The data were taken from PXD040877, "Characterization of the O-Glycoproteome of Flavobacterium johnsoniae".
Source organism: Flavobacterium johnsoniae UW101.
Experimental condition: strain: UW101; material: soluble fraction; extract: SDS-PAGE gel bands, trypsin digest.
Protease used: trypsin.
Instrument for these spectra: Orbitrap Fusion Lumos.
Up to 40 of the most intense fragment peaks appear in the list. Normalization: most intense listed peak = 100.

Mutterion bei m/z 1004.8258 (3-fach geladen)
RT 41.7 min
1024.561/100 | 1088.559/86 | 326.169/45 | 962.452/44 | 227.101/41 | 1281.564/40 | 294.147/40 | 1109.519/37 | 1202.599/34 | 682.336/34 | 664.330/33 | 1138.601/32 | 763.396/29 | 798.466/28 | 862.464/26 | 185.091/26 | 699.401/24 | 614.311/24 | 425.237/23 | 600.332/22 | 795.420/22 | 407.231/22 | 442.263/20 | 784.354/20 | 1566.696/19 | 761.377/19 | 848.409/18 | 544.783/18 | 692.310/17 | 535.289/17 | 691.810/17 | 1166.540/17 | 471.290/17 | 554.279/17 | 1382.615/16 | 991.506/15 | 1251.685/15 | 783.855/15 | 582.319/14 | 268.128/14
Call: KIAEGDFSNFGDTTTLLNPEVVEQIM(ox)K [99%]
PTMs: oxidation on M26
Elemental formula: C132H210N32O46S
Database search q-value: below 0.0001
Protein: Acetate--CoA ligase (Fjoh_2859, A5FFY2)
Precursor neutral mass: 3011.456 Da
Residues the ladder does not order: K1-E4, G5-D6, T14-L17, M26-K27
Ion assignments:
internal PE 227.101
y2 294.147
internal PEV 326.169
y3 407.231
b4-NH3 425.237
b4 442.263
y4-CH4SO 471.290
y4 535.289
y9++ 544.783
internal PEVVE 554.279
y5-CH4SO 600.332
b6 614.311
y5 664.330
internal PEVVEQ 682.336
b13++ 691.810
b13++ isotope 692.310
y6-CH4SO 699.401
b7 761.377
y6 763.396
b15-H2O++ 783.855
b15-H2O++ isotope 784.354
y7-CH4SO 798.466
b8 848.409
y7 862.464
b9 962.452
y8 991.506
y9-CH4SO 1024.561
y9 1088.559
b10 1109.519
y10-CH4SO 1138.601
b11 1166.540
y10 1202.599
y11-CH4SO 1251.685
b12 1281.564
b13 1382.615
b15-H2O 1566.696